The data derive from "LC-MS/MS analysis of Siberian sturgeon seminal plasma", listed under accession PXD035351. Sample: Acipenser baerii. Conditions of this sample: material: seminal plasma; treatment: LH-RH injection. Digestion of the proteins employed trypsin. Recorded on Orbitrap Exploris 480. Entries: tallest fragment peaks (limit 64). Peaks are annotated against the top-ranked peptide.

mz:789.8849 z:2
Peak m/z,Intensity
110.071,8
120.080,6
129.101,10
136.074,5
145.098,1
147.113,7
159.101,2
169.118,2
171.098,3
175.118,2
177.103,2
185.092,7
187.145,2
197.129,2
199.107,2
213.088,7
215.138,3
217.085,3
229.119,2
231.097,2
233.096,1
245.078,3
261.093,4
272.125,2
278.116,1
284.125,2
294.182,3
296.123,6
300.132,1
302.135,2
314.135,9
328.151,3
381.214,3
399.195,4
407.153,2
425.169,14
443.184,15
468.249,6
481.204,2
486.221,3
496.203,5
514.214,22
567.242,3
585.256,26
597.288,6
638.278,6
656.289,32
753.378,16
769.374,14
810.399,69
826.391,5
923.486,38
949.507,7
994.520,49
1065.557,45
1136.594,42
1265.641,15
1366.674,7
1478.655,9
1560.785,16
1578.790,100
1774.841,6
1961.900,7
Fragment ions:
- y1+ +K, 147.113
- y2+ +F, 294.182
- y3+ +S, 381.214
- y4+ +S, 468.249
- y5+ +E, 597.288
- y7+ +GV, 753.378
- y8+ +G, 810.399
- y9+ +I, 923.486
- y10+ +A, 994.520
- y11+ +A, 1065.557
- y12+ +A, 1136.594
- y13+ +E, 1265.641
- y14+ +T, 1366.674
- b2+ +DP, 213.088
- b3+ +T, 314.135
- b5+ +EA, 514.214
- b6+ +A, 585.256
- b7+ +A, 656.289
- b8+ +I, 769.374
- b9+ +G, 826.391
- y1-H2O+, 129.101
- b3-H2O+, 296.123
- b4-H2O+, 425.169
- b5-H2O+, 496.203
- b6-H2O+, 567.242
- b7-H2O+, 638.278
- a2+, 185.092
- a5+, 486.221
- PT internal, 199.107
- VE internal, 229.119
- TE internal, 231.097
- EAA internal, 272.125
- TEA-H2O internal, 284.125
- TEA internal, 302.135
- PTE internal, 328.151
- F immonium, 120.080
Call: DPTEAAAIGGVESSFK - 0.99
Formula: C68H107N17O26
Monoisotopic mass: 1577.7573 Da
Explained intensity: 70%
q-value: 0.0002
Neutral mass: 1577.755 Da
Residues the ladder does not order: D1-P2, G10-V11